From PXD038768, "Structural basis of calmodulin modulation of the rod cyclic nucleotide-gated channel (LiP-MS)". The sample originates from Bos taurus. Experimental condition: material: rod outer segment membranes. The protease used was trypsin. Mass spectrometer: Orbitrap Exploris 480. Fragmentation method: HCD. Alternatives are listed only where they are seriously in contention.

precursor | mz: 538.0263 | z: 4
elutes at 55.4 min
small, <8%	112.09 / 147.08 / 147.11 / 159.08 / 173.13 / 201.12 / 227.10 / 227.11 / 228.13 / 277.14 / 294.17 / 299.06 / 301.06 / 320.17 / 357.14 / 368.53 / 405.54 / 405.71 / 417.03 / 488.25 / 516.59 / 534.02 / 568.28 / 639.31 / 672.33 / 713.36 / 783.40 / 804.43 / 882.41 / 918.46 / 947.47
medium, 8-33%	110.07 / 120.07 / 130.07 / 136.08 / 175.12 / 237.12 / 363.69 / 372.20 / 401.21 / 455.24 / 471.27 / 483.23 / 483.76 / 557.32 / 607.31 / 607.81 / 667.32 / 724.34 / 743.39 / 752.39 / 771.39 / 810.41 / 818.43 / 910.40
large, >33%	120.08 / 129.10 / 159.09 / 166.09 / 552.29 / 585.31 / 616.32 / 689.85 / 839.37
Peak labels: 175.12 y1+ +R, 401.21 y3+ +PE, 488.25 y4+ +S, 713.36 y7+ +PGA, 810.41 y8+ +P, 405.71 y8++, 483.76 y9++ +R, 552.29 y10++ +H, 368.53 y10+++, 616.32 y11++ +Q, 689.85 y12++ +F, 471.27 b4+, 585.31 b5+ +N, 771.39 b6+ +W, 918.46 b7+ +F, 607.31 y11-H2O++, 607.81 y11-NH3++, 227.11 b2-NH3+, 568.28 b5-NH3+, 557.32 a5+, 743.39 a6+, 159.08 internal AS, 227.10 internal PE, 228.13 internal LN, 294.17 internal HR, 110.07 imm H, 112.09 imm R-NH3, 120.08 imm F, 159.09 imm W
Possible sequences:
1. SRLNNWFQHRPPGASPER: 99%
Mods: none | Chemical formula: C94H141N33O26 | Share of listed intensity explained: 56% | Neutral mass: 2148.076 Da | Order not shown by the fragments: S1-N4, P12-A14, P16-E17